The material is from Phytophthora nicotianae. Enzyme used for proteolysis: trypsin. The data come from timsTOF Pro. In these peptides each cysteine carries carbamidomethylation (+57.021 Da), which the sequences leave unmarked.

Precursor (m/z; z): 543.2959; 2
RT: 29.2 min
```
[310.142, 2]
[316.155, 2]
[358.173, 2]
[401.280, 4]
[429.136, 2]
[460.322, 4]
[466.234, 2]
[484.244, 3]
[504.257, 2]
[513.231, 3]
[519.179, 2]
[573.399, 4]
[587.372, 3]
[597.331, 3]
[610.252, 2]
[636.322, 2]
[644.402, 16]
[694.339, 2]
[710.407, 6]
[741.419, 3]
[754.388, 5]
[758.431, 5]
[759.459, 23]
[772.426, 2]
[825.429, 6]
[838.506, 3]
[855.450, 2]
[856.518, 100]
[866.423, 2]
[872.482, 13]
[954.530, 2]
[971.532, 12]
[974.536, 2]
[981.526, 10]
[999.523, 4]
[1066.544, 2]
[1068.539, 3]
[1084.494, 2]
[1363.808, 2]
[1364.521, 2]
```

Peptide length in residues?
Length: 10 residues.

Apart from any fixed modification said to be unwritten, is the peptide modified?
Nope.

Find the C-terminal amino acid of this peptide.
Lysine [K].

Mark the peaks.
y4 at 460.322; y5 +L at 573.399; y7 +DA at 759.459; y8 +P at 856.518; y9 +D at 971.532; y8-H2O at 838.506; y9-NH3 at 954.530; int(PDALS) at 484.244

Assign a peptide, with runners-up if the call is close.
{"NDPDALSLLK": 0.99}

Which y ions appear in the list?
y4, y5, y7, y8 and y9.